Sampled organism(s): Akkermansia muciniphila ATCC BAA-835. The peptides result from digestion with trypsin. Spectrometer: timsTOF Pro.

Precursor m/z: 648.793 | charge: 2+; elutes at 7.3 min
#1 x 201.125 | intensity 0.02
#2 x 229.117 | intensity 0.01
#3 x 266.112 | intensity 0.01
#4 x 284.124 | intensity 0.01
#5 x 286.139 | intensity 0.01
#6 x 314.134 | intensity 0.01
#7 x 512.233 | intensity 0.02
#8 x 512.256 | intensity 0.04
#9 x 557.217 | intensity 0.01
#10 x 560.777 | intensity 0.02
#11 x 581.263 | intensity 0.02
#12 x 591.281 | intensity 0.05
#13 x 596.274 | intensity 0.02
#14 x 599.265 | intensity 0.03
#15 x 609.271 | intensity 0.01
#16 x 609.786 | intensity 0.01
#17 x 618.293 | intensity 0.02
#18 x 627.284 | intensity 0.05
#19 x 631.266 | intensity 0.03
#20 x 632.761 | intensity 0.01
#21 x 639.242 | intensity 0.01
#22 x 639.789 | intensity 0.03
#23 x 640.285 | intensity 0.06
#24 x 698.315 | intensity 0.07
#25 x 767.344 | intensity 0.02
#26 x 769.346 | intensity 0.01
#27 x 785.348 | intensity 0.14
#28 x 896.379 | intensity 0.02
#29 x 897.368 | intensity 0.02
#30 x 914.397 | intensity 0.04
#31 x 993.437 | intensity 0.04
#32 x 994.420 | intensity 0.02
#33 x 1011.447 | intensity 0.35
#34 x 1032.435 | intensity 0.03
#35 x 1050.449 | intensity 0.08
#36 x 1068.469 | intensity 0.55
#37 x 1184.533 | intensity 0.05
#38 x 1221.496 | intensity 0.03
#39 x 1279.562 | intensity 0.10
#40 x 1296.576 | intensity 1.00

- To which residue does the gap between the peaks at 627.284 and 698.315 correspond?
  The separation is 71.031, consistent with alanine (A) at residue mass 71.037.

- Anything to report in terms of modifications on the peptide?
  Negative.

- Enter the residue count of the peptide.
  It has 12 residues.

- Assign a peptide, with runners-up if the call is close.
  DLGPESADNNHK
How sure: confident

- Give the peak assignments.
  a2 (201.125); b2 (229.117); int. GPE-H2O (266.112); int. GPE (284.124); b3 (286.139); int. PES (314.134); b5 (512.233); y4 (512.256); b6-H2O (581.263); y11²⁺ (591.281); b6 (599.265); y5-H2O (609.271); y5 (627.284); precursor-H2O²⁺ (639.789); precursor-NH3²⁺ (640.285); y6 (698.315); y7-H2O (767.344); y7 (785.348); y8-H2O (896.379); y8-NH3 (897.368); y8 (914.397); y9-H2O (993.437); y9-NH3 (994.420); y9 (1011.447); y10-H2O (1050.449); y10 (1068.469); precursor (1296.576)

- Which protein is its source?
  Ferripyochelin binding protein (Fbp) (Amuc_0768, B2UQ68), residues 146 to 157.

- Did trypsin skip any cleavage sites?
  No missed cleavages.

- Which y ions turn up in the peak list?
  y4, y5, y6, y7, y8, y9, y10 and y11.